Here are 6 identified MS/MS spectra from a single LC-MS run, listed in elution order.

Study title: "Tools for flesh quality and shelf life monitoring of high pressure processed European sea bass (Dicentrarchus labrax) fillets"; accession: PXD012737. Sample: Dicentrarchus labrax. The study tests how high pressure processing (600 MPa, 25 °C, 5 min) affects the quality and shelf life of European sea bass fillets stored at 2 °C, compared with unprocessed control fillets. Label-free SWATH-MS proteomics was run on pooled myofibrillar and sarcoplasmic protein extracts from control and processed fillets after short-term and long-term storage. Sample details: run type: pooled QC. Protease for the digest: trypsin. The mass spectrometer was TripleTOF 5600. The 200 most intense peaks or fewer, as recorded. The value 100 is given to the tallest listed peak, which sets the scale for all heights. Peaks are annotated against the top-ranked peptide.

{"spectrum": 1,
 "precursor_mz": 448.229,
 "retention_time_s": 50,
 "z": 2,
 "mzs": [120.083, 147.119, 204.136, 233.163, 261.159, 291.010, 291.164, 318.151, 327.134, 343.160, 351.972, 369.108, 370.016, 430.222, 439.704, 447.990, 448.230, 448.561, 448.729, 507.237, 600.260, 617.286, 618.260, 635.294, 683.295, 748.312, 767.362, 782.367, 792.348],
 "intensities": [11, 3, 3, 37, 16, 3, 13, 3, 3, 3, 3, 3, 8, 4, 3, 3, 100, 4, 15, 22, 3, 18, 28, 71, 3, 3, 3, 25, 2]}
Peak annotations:
448.230	parent++
635.294	y6
233.163	a2
618.260	y6-NH3
782.367	y7
507.237	y5
617.286	y6-H2O
261.159	b2
448.729	parent++ M+1
291.164	y3
120.083	immonium F
204.136	y2
318.151	y6++
Top hit: LFQSESGK (prob. 99%)
Theoretical neutral mass: 894.4447 Da; Matched intensity: 87%; Measured neutral mass: 894.443 Da

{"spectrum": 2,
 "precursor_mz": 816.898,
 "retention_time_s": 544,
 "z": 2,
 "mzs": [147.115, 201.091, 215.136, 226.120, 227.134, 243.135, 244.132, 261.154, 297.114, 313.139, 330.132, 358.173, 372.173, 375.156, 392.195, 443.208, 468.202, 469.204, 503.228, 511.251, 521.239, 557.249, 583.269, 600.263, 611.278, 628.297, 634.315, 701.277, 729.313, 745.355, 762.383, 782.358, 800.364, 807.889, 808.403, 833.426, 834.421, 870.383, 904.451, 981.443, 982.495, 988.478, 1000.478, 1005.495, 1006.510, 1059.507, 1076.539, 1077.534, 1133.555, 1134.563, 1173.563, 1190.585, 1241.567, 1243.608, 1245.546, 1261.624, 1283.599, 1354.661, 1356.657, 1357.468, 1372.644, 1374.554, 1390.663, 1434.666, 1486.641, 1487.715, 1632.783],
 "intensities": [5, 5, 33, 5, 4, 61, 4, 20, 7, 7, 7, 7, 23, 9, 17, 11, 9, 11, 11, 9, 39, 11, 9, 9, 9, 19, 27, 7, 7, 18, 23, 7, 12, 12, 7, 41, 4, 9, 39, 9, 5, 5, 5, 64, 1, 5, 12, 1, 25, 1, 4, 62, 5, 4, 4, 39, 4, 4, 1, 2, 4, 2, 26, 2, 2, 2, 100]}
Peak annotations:
1632.783	parent
1005.495	y9
1190.585	y12
243.135	b2
833.426	y7
1261.624	y13
904.451	y8
521.239	y4
215.136	a2
634.315	y5
1390.663	y14
1133.555	y11
372.173	b3
762.383	y6
261.154	y2
628.297	b7
745.355	y6-NH3
392.195	y3
800.364	b9
807.889	parent-H2O++
1076.539	y10
443.208	b4
503.228	y4-H2O
557.249	b6
981.443	b11-H2O
782.358	b9-H2O
147.115	y1
988.478	y9-NH3
1059.507	y10-NH3
244.132	y2-NH3
1243.608	y13-H2O
1173.563	y12-NH3
1372.644	b14
1134.563	y11 M+1
1077.534	y10 M+1
Top hit: LEEAGGATAAQIEMNK (prob. 99%)
Theoretical neutral mass: 1631.7825 Da; Matched intensity: 82%; Measured neutral mass: 1631.781 Da

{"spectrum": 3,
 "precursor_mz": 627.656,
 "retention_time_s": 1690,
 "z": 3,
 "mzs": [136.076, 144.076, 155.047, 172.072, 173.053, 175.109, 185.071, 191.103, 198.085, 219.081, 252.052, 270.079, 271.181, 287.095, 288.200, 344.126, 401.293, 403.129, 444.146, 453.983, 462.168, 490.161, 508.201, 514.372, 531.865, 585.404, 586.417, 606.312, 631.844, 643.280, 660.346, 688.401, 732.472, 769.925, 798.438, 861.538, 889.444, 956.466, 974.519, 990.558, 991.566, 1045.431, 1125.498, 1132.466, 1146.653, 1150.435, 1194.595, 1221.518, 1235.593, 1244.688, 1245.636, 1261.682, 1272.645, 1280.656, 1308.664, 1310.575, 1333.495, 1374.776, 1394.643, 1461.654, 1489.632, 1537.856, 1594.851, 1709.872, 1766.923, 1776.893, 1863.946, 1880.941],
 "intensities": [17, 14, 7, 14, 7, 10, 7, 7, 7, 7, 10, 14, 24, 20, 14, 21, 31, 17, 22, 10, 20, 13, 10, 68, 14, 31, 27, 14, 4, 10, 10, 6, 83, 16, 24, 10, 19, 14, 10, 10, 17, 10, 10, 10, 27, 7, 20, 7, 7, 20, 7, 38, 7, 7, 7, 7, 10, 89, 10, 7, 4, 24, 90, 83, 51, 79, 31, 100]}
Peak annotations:
1880.941	parent
1594.851	y13
1374.776	y11
732.472	y6
1709.872	y14
514.372	y4
1766.923	y15
1261.682	y10
401.293	y3
585.404	y5
1146.653	y9
1537.856	y12
271.181	y2-NH3
344.126	b4
287.095	b3
1244.688	y10-NH3
136.076	immonium Y
288.200	y2
144.076	a2
172.072	b2
490.161	b5-NH3
990.558	y8
1132.466	b10-NH3
155.047	b2-NH3
Top hit: NGDGYIDREEFALIIR (prob. 99%)
Theoretical neutral mass: 1879.9428 Da; Matched intensity: 61%; Species: Dicentrarchus labrax; Measured neutral mass: 1879.946 Da

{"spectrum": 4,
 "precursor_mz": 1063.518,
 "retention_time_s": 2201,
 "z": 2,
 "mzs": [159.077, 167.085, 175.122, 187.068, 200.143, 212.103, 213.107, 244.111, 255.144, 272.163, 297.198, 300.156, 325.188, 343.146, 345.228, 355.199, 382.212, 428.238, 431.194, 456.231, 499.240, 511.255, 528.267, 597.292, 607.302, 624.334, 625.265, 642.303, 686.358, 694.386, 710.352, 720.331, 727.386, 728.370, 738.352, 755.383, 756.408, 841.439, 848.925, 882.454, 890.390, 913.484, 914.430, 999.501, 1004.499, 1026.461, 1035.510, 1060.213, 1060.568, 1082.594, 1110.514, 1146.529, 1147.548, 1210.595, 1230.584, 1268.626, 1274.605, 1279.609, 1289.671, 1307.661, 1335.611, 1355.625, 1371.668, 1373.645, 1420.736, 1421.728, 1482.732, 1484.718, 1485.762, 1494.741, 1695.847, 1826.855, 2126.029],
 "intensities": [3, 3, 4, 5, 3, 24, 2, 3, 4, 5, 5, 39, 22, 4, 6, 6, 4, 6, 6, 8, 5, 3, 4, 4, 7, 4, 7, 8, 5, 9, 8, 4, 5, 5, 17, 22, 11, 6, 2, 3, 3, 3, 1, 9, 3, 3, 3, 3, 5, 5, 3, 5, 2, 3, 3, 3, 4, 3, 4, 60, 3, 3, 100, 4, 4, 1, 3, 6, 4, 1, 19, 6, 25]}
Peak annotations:
1371.668	y11
1307.661	y11-CH4SO
300.156	b3
2126.029	parent
212.103	int. PN
325.188	int. PNI
755.383	b7
1695.847	y14
738.352	b7-NH3
999.501	y8
642.303	b6
456.231	int. IMPN
625.265	b6-NH3
431.194	b4
841.439	y6
1484.718	y12
1826.855	y15
345.228	y3
1146.529	y9
272.163	a3
187.068	b2
727.386	a7
1274.605	y10
1420.736	y12-CH4SO
175.122	y1
343.146	int. MPN
159.077	a2
1110.514	b10-NH3
213.107	int. PN M+1
1421.728	y12-CH4SO M+1
Top hit: GEIMPNIPQM(+15.99)SAFWYAVR (prob. 99%)
Theoretical neutral mass: 2125.0125 Da; Matched intensity: 73%; Species: Escherichia coli; Measured neutral mass: 2125.021 Da

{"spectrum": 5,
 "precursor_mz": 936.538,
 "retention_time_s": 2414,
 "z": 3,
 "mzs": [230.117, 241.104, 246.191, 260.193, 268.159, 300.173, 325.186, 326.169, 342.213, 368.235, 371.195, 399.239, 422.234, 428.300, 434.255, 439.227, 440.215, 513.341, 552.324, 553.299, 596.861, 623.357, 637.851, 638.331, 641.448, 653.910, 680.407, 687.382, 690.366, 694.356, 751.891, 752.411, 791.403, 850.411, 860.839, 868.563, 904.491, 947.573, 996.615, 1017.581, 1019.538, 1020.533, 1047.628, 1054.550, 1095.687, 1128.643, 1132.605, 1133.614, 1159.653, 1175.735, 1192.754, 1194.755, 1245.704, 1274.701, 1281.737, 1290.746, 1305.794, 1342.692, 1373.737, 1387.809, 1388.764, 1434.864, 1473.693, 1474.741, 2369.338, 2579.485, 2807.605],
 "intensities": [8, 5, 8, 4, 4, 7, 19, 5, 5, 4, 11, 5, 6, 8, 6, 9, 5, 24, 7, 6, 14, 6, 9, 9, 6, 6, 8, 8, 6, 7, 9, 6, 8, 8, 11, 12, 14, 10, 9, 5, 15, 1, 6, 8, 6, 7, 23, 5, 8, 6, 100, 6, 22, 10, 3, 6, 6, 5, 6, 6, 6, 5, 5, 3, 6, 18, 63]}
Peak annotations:
1192.754	y11
2807.605	parent
513.341	y5
1132.605	b10
1245.704	b11
325.186	int. PIN
2579.485	y23
1019.538	b9
868.563	y8
371.195	int. IQE
439.227	int. PVQN
751.891	b13++
996.615	y9
680.407	int. PVQNLK
687.382	b12++
1175.735	y11-NH3
2369.338	y21
623.357	b11++
641.448	y6
690.366	b6
1095.687	y10
1373.737	b12
553.299	b5
1133.614	b10 M+1
326.169	b3
1434.864	y13
1281.737	b23++
1020.533	b9 M+1
Top hit: DIPINHSLELIQELPVQNLKPAVVK (prob. 99%)
Theoretical neutral mass: 2806.5957 Da; Matched intensity: 60%; Measured neutral mass: 2806.592 Da

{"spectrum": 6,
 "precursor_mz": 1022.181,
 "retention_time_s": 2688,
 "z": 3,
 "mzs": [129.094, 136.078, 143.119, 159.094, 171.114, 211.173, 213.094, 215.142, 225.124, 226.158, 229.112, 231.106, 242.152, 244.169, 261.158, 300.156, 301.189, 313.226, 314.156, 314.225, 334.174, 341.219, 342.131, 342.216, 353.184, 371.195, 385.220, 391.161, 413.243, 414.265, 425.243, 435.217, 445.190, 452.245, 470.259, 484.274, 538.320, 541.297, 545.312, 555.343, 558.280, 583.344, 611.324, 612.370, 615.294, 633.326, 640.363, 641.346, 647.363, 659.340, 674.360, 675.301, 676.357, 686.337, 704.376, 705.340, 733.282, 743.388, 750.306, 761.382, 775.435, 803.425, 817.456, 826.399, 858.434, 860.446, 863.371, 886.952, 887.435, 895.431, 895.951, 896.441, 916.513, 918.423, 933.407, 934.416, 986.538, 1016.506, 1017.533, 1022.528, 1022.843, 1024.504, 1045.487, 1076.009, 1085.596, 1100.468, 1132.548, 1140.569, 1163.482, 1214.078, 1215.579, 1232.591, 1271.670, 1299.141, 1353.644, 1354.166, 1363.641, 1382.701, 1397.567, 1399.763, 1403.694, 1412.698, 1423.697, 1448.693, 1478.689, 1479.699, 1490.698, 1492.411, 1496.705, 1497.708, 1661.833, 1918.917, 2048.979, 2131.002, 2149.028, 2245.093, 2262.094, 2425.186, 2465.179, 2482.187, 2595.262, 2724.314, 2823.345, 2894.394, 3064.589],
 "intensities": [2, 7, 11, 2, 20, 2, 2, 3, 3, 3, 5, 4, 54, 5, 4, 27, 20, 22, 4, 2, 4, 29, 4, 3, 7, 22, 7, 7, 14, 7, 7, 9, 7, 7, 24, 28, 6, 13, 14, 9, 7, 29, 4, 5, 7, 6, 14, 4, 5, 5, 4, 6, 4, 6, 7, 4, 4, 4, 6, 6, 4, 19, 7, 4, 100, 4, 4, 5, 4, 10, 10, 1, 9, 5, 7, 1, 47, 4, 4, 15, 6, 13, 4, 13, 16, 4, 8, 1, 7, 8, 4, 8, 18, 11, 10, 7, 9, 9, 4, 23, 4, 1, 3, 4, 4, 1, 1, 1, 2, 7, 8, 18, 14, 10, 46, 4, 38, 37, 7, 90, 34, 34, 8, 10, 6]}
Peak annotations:
858.434	y8
2482.187	y21
242.152	b3
986.538	y9
2149.028	y18
2262.094	y19
2425.186	y20
2724.314	y23
2595.262	y22
583.344	b6
341.219	b4
300.156	int. AVE
470.259	b5
1399.763	y12
171.114	b2
301.189	y3
803.425	b8
1271.670	y11
1918.917	y16
1085.596	y10
640.363	b7
545.312	y5
1024.504	y17++
143.119	a2
2894.394	y25
2131.002	y18-H2O
1353.644	y23-H2O++
1382.701	b24++
916.513	b9
1232.591	y21-H2O++
1661.833	y14
2823.345	y24
414.265	y4
1354.166	y23-NH3++
1497.708	y13-NH3
2465.179	y21-NH3
136.078	immonium Y
391.161	int. QFD
452.245	b5-H2O
761.382	y7
612.370	a7
886.952	y15-NH3++
244.169	y2
334.174	int. LGY
674.360	y6
743.388	y7-H2O
2245.093	y19-NH3
775.435	a8
1403.694	b13
1016.506	parent-NH3+++
159.094	immonium W
Top hit: AVAVELGYLTEEQFDQWVKPSEMLGPK (prob. 99%)
Theoretical neutral mass: 3063.5263 Da; Matched intensity: 67%; Species: Dicentrarchus labrax; Measured neutral mass: 3063.521 Da